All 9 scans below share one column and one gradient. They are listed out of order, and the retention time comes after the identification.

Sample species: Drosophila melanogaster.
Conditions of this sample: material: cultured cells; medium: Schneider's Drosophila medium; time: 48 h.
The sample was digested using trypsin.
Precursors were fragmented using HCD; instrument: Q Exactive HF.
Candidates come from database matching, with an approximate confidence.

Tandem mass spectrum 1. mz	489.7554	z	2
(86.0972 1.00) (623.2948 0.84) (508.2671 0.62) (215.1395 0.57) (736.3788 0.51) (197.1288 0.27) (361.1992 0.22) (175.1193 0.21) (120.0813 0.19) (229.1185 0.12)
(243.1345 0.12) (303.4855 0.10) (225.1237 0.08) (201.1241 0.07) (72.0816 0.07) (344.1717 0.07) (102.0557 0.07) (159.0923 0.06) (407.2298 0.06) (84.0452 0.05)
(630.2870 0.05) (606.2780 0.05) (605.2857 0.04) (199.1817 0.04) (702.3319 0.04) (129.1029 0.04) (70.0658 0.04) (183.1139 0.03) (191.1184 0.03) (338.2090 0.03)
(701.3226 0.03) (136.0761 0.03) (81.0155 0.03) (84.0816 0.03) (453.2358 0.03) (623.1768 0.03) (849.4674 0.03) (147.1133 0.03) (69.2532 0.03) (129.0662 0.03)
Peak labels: 175.1193 [y1 +R], 361.1992 [y2 +W], 508.2671 [y3 +F], 623.2948 [y4 +D], 736.3788 [y5 +L], 849.4674 [y6 +L], 243.1345 [b2 +EL], 344.1717 [y2-NH3], 605.2857 [y4-H2O], 225.1237 [b2-H2O], 338.2090 [b3-H2O], 453.2358 [b4-H2O], 102.0557 [a1], 215.1395 [a2], 201.1241 [internal-LD-CO], 229.1185 [internal-LD], 84.0452 [imm(E-H2O)], 86.0972 [imm(L/I)], 120.0813 [imm(F)], 159.0923 [imm(W)]
Putative peptide: ELLDFWR
Posterior probability: 0.99
Recorded at 59.5 min

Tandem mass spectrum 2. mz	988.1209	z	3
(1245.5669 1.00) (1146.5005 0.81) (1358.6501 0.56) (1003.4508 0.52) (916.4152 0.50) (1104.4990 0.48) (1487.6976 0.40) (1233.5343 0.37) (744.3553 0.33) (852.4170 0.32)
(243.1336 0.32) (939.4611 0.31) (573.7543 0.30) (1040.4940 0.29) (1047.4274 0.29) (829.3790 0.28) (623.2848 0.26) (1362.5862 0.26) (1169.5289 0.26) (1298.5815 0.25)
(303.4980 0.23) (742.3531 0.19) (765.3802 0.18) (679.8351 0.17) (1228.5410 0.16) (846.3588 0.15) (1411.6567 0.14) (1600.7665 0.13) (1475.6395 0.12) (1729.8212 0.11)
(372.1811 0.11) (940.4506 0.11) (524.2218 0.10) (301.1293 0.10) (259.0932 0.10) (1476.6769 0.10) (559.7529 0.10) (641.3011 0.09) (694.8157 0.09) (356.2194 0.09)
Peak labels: 641.3011 [y5], 742.3531 [y6 +T], 829.3790 [y7 +S], 916.4152 [y8 +S], 1003.4508 [y9 +S], 1104.4990 [y10 +T], 1233.5343 [y11 +E], 1362.5862 [y12 +E], 1475.6395 [y13 +L], 301.1293 [b2 +NW], 846.3588 [b7], 1047.4274 [b9 +SN], 524.2218 [b9++], 1146.5005 [b10 +V], 573.7543 [b10++], 1245.5669 [b11 +V], 623.2848 [b11++], 1358.6501 [b12 +I], 679.8351 [b12++], 1487.6976 [b13 +E], 744.3553 [b13++], 1600.7665 [b14 +L], 1729.8212 [b15 +E], 765.3802 [y7-CH4SO], 852.4170 [y8-CH4SO], 1040.4940 [y10-CH4SO], 1298.5815 [y12-CH4SO], 1228.5410 [b11-NH3], 243.1336 [internal-IE], 259.0932 [internal-EE], 356.2194 [internal-IEL], 372.1811 [internal-ELE]
Putative peptide: NWTSGHYSNVVIELEETSSSTM[Oxidation]M[Oxidation]SLK
Posterior probability: 0.99
Recorded at 56.8 min

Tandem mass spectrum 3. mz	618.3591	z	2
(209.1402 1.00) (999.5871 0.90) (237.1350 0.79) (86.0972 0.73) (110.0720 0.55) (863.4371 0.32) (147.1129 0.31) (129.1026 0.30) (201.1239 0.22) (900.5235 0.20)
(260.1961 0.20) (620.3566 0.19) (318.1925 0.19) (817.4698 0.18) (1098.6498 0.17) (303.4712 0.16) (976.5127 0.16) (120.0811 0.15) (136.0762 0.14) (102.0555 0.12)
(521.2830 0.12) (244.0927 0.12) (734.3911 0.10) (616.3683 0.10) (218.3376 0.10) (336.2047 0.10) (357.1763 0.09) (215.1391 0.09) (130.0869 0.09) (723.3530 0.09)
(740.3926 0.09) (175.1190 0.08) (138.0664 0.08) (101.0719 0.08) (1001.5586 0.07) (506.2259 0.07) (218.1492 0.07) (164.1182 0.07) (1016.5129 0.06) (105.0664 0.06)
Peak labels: 147.1129 [y1 +K], 260.1961 [y2 +L], 616.3683 [y5 +NEI], 900.5235 [y8 +NAV], 999.5871 [y9 +V], 1098.6498 [y10 +V], 237.1350 [b2 +HV], 336.2047 [b3 +V], 521.2830 [b5 +NA], 620.3566 [b6 +V], 734.3911 [b7 +N], 863.4371 [b8 +E], 976.5127 [b9 +I], 129.1026 [y1-H2O], 130.0869 [y1-NH3], 318.1925 [b3-H2O], 209.1402 [a2], 244.0927 [internal-NE], 357.1763 [internal-NEI], 86.0972 [imm(L/I)], 102.0555 [imm(E)], 110.0720 [imm(H)]
Putative peptide: HVVNAVNEILK
Posterior probability: 0.99
Recorded at 40.2 min

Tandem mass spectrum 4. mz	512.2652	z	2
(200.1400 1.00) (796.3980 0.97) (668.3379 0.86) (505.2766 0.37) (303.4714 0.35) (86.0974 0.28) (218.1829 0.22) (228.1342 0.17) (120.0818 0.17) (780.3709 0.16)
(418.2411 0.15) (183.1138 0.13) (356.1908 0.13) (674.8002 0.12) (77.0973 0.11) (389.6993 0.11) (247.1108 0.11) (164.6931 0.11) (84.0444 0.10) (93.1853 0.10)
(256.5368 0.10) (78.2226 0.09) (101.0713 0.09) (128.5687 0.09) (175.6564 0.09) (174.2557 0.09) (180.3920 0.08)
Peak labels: 418.2411 [y4], 505.2766 [y5 +S], 668.3379 [y6 +Y], 796.3980 [y7 +Q], 228.1342 [b2 +NI], 356.1908 [b3 +Q], 389.6993 [y7-H2O++], 200.1400 [a2], 84.0444 [imm(Q-NH3)], 86.0974 [imm(L/I)], 101.0713 [imm(Q)]
Putative peptide: NIQYSGSVR
Posterior probability: 0.99
Recorded at 29.0 min

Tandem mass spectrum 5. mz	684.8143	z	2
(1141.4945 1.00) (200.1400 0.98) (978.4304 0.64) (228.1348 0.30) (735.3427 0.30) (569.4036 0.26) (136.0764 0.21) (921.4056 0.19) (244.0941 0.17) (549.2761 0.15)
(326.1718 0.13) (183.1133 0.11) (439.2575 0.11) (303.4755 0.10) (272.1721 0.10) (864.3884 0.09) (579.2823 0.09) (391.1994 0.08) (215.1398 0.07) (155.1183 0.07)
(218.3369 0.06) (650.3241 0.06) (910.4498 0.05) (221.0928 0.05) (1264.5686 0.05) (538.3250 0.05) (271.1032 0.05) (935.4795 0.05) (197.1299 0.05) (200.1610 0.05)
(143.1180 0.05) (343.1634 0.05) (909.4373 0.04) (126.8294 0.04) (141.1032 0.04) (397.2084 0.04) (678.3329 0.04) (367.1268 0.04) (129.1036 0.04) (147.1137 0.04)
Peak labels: 272.1721 [y2 +PR], 549.2761 [y4 +YN], 735.3427 [y6 +GE], 864.3884 [y7 +E], 921.4056 [y8 +G], 978.4304 [y9 +G], 1141.4945 [y10 +Y], 228.1348 [b2 +NI], 391.1994 [b3 +Y], 200.1400 [a2], 221.0928 [internal-YG], 244.0941 [internal-GGE], 136.0764 [imm(Y)]
Putative peptide: NIYGGEGEYNPR
Posterior probability: 0.99
Recorded at 34.3 min

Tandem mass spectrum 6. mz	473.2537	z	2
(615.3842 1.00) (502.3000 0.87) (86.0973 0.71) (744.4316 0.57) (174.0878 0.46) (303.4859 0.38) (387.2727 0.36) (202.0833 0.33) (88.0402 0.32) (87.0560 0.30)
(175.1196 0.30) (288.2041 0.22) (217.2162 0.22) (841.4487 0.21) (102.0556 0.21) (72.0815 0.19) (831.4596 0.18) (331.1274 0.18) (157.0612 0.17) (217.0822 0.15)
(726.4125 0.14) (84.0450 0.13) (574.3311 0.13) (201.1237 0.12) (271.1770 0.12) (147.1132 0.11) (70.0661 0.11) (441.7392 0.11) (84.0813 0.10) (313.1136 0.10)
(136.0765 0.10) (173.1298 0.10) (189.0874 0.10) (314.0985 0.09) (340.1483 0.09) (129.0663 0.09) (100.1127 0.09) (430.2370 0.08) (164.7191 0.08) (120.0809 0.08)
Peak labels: 175.1196 [y1 +R], 288.2041 [y2 +I], 387.2727 [y3 +V], 502.3000 [y4 +D], 615.3842 [y5 +L], 744.4316 [y6 +E], 831.4596 [y7 +S], 202.0833 [b2 +NS], 331.1274 [b3 +E], 271.1770 [y2-NH3], 726.4125 [y6-H2O], 313.1136 [b3-H2O], 314.0985 [b3-NH3], 87.0560 [a1], 174.0878 [a2], 189.0874 [internal-SE-CO], 217.0822 [internal-SE], 72.0815 [imm(V)], 84.0450 [imm(E-H2O)], 86.0973 [imm(L/I)], 88.0402 [imm(D)], 102.0556 [imm(E)]
Putative peptide: NSELDVIR
Posterior probability: 0.99
Recorded at 37.4 min

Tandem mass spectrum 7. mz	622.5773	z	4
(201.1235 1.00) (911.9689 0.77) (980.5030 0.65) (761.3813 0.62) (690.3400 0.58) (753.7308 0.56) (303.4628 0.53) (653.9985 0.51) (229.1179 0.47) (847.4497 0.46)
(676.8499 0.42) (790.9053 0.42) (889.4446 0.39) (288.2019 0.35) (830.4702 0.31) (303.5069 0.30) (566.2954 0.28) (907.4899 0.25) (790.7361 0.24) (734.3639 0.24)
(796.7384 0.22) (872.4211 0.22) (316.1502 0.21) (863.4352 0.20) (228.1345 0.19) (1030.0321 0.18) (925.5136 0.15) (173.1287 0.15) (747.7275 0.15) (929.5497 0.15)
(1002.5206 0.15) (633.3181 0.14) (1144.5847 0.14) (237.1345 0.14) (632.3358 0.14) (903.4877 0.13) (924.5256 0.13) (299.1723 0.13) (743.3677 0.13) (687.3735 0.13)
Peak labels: 676.8499 [y11++], 734.3639 [y12++ +D], 790.9053 [y13++ +L], 847.4497 [y14++ +I], 911.9689 [y15++ +E], 980.5030 [y16++ +H], 653.9985 [y16+++], 1030.0321 [y17++ +V], 753.7308 [y19+++ +SL], 796.7384 [y20+++ +E], 229.1179 [b2 +VE], 316.1502 [b3 +S], 907.4899 [b8], 201.1235 [a2], 237.1345 [internal-VH]
Putative peptide: VESLVHEILDTLERDDHTLPR
Posterior probability: 0.99
Recorded at 62.8 min

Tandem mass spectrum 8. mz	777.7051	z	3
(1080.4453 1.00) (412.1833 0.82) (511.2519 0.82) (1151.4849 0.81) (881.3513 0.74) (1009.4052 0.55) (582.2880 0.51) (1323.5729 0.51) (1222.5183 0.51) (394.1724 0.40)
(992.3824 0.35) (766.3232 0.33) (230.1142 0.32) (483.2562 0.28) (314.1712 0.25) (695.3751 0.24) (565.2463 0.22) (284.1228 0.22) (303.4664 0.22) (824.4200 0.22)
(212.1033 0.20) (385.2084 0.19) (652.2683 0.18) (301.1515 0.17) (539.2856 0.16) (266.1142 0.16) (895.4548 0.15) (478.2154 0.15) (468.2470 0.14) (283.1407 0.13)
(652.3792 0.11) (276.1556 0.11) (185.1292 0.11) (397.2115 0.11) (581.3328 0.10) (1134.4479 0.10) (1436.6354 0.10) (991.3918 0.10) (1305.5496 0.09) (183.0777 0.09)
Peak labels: 276.1556 [y2 +EK], 478.2154 [y4 +SD], 565.2463 [y5 +S], 766.3232 [y7 +NS], 881.3513 [y8 +D], 1009.4052 [y9 +Q], 1080.4453 [y10 +A], 1151.4849 [y11 +A], 1222.5183 [y12 +A], 1323.5729 [y13 +T], 1436.6354 [y14 +L], 183.0777 [b2 +[Gln->pyro-Glu]-QA], 284.1228 [b3 +T], 412.1833 [b4 +Q], 511.2519 [b5 +V], 582.2880 [b6 +A], 695.3751 [b7 +L], 824.4200 [b8 +E], 895.4548 [b9 +A], 991.3918 [y9-H2O], 992.3824 [y9-NH3], 1134.4479 [y11-NH3], 1305.5496 [y13-H2O], 266.1142 [b3-H2O], 394.1724 [b4-H2O], 483.2562 [a5], 185.1292 [internal-AL], 212.1033 [internal-TQ-H2O], 230.1142 [internal-TQ], 283.1407 [internal-ATQ-H2O], 301.1515 [internal-ATQ], 314.1712 [internal-ALE], 385.2084 [internal-ALEA]
Putative peptide: [Gln->pyro-Glu]-QATQVALEALTAAAQDNSSSDEK
Posterior probability: 0.99
Recorded at 63.6 min

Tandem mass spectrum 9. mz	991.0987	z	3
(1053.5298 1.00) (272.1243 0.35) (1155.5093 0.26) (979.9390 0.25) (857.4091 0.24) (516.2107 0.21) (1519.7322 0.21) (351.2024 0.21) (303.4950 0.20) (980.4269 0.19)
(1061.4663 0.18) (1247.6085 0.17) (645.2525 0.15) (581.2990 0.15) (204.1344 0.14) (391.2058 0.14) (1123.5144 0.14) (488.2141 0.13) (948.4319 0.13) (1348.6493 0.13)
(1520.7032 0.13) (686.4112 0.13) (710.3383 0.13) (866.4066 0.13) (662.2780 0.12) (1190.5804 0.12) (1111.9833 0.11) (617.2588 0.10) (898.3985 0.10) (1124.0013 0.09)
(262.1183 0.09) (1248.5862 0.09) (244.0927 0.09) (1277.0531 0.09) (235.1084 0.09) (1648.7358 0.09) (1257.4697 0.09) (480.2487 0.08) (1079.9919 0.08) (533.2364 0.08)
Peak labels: 204.1344 [y2 +GK], 351.2024 [y3 +F], 480.2487 [y4 +E], 581.2990 [y5 +T], 710.3383 [y6 +E], 857.4091 [y7 +F], 1053.5298 [y9 +PV], 1190.5804 [y10 +H], 1247.6085 [y11 +G], 1348.6493 [y12 +T], 1519.7322 [y14 +GN], 1648.7358 [y15 +E], 898.3985 [y16++ +M[Oxidation]], 979.9390 [y17++ +Y], 1061.4663 [y18++ +Y], 1111.9833 [y19++ +T], 1155.5093 [y20++ +S], 1277.0531 [y22++ +NE], 272.1243 [b3 +VGD], 533.2364 [b5 +FN], 662.2780 [b6 +E], 866.4066 [y16-CH4SO++], 1079.9919 [y19-CH4SO++], 1123.5144 [y20-CH4SO++], 516.2107 [b5-NH3], 645.2525 [b6-NH3], 244.0927 [internal-NE], 262.1183 [internal-FN]
Putative peptide: VGDFNESTYYM[Oxidation]EGNTGHPVFETEFGK
Posterior probability: 0.99
Recorded at 51.4 min